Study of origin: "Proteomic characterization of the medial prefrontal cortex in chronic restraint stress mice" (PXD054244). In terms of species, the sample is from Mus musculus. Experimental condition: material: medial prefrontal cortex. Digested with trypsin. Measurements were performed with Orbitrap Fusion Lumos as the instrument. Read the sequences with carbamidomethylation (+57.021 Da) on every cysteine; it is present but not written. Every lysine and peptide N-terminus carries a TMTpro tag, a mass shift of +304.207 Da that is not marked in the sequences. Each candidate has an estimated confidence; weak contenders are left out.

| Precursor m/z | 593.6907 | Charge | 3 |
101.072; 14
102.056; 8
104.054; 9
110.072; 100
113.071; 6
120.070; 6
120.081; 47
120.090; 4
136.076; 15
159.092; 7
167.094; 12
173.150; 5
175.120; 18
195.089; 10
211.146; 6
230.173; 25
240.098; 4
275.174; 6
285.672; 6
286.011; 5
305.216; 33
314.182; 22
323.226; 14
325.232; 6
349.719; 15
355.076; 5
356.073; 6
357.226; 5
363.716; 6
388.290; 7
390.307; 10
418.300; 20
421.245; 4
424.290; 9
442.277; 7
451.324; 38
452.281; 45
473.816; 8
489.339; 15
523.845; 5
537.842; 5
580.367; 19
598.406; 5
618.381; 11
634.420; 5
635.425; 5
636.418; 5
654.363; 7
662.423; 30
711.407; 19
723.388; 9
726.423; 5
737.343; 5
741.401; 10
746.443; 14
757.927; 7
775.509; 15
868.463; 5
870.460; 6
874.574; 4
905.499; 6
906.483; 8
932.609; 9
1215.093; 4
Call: FPLLVGHMEK
Estimated confidence: very high, 99%
Mods: only the fixed ones | Elemental formula: C71[13C]14H137N15[15N]4O19S | Calculated mass: 1778.0410 Da | Mass error: +5.2 ppm | Share of listed intensity explained: 51% | Backbone bonds with an ion: 7 of 9 | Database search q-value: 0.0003 | Source protein: E3 ubiquitin-protein ligase MYCBP2 (Mycbp2, Q7TPH6) | Organism: Mus musculus | Neutral mass: 1778.050 Da
Peaks accounted for:
110.072 → imm H
120.081 → imm F
452.281 → b1
451.324 → y1
305.216 → intact tag
662.423 → b3
580.367 → y2
711.407 → y3
775.509 → b4
167.094 → int(GH-CO)
195.089 → int(GH)
424.290 → a1
104.054 → imm M
102.056 → imm E
905.499 → y5
211.146 → int(PL)
634.420 → a3
874.574 → b5